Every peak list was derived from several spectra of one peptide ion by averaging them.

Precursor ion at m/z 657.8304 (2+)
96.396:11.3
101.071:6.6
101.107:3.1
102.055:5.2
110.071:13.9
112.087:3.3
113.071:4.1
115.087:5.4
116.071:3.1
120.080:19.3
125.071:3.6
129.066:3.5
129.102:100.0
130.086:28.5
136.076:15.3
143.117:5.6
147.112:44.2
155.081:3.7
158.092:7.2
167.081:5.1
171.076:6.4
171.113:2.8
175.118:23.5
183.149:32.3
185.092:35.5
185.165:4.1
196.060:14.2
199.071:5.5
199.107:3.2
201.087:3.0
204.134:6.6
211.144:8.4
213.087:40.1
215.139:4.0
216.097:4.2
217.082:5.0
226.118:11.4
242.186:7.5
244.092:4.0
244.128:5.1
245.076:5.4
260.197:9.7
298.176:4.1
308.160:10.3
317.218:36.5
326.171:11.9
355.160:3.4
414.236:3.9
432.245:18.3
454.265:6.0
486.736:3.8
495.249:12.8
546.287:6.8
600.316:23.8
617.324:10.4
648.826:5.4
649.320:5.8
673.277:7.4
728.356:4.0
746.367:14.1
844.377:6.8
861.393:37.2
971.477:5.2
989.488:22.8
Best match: DPIKN[Deamidated]EANN[Deamidated]GLK (99%)
PTMs: deamidation on N5 and deamidation on N9; Elemental formula: C55H91N15O22; Calculated monoisotopic mass: 1313.6463 Da; Share of listed intensity explained: 74%; Cleavages seen: 11 of 11
Interpreted peaks:
* 147.11 = y1
* 260.20 = y2
* 317.22 = y3
* 432.25 = y4
* 546.29 = y5
* 617.32 = y6
* 746.37 = y7
* 861.39 = y8
* 989.49 = y9
* 495.25 = y9^2
* 600.32 = y11^2
* 213.09 = b2
* 326.17 = b3
* 454.27 = b4
* 129.10 = y1-H2O
* 130.09 = y1-NH3
* 242.19 = y2-H2O
* 414.24 = y4-H2O
* 728.36 = y7-H2O
* 971.48 = y9-H2O
* 486.74 = y9-NH3^2
* 308.16 = b3-H2O
* 185.09 = a2
* 298.18 = a3
* 648.83 = p-H2O^2
* 649.32 = p-NH3^2
* 143.12 = int GL-CO
* 171.11 = int GL
* 183.15 = int PI-CO
* 201.09 = int EA
* 211.14 = int PI
* 217.08 = int N[Deamidated]E-CO
* 244.13 = int KN[Deamidated]
* 245.08 = int N[Deamidated]E
* 101.11 = immonium K
* 102.06 = immonium E

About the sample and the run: Species: Escherichia coli. Fragmentation used: HCD.